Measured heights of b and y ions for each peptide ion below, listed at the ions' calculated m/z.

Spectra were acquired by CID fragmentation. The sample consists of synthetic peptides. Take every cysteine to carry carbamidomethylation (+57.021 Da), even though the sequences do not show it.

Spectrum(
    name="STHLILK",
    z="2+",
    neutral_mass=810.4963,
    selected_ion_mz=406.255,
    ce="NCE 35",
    mz=np.array([147.113, 189.087, 243.686, 260.197, 312.216, 326.146, 362.739, 373.281, 439.230, 486.365, 552.314, 623.424, 665.398]),
    height=np.array([11, 10, 1, 9, 100, 8, 15, 11, 10, 22, 16, 44, 20]),
    assignment=["y1", "b2", "y4^2", "y2", "y5^2", "b3", "y6^2", "y3", "b4", "y4", "b5", "y5", "b6"]
)

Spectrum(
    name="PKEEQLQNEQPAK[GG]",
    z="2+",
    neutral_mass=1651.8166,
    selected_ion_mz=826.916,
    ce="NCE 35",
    mz=np.array([261.156, 332.193, 355.198, 429.246, 484.240, 557.304, 612.299, 686.347, 696.841, 725.383, 778.389, 800.390, 853.441, 928.448, 967.484, 1041.532, 1096.527, 1169.591, 1224.585, 1298.634, 1321.638, 1392.675, 1427.676]),
    height=np.array([17, 10, 2, 92, 4, 4, 7, 3, 4, 18, 2, 22, 24, 4, 9, 9, 27, 3, 100, 4, 2, 22, 4]),
    assignment=["y1", "y2", "b3", "y3", "b4", "y4", "b5", "y5", "b12^2", "b6", "y12^2", "y6", "b7", "y7", "b8", "y8", "b9", "y9", "b10", "y10", "b11", "b12", "y11"]
)

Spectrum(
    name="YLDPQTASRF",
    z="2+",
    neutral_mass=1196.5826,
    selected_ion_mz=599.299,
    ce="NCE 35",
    mz=np.array([277.155, 322.187, 392.182, 403.711, 409.219, 461.225, 480.257, 489.234, 516.759, 517.767, 581.304, 617.293, 709.363, 718.341, 789.378, 806.416, 921.442, 1032.511, 1034.526]),
    height=np.array([23, 5, 30, 12, 9, 23, 9, 5, 91, 23, 100, 2, 5, 7, 7, 67, 33, 7, 2]),
    assignment=["b2", "y2", "b3", "y7^2", "y3", "y8^2", "y4", "b4", "b9^2", "y9^2", "y5", "b5", "y6", "b6", "b7", "y7", "y8", "b9", "y9"]
)

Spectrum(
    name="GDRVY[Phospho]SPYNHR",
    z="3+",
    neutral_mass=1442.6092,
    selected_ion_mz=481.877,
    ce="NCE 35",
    mz=np.array([156.593, 173.056, 175.119, 213.614, 214.616, 295.146, 312.178, 329.157, 336.131, 343.672, 379.647, 387.188, 426.221, 428.225, 508.703, 509.705, 558.237, 566.727, 589.284, 635.256, 636.288, 671.255, 686.337, 693.801, 758.287, 773.369, 1018.403, 1132.446]),
    height=np.array([2, 1, 13, 9, 2, 3, 24, 8, 5, 96, 12, 25, 100, 78, 12, 14, 10, 4, 44, 16, 5, 20, 39, 3, 52, 11, 5, 4]),
    assignment=["y2^2", "b2", "y1", "y3^2", "b4^2", "y4^2", "y2", "b3", "b5^2", "y5^2", "b6^2", "y6^2", "y3", "b4", "y7^2", "b8^2", "y8^2", "b9^2", "y4", "b10^2", "y9^2", "b5", "y5", "y10^2", "b6", "y6", "b8", "b9"]
)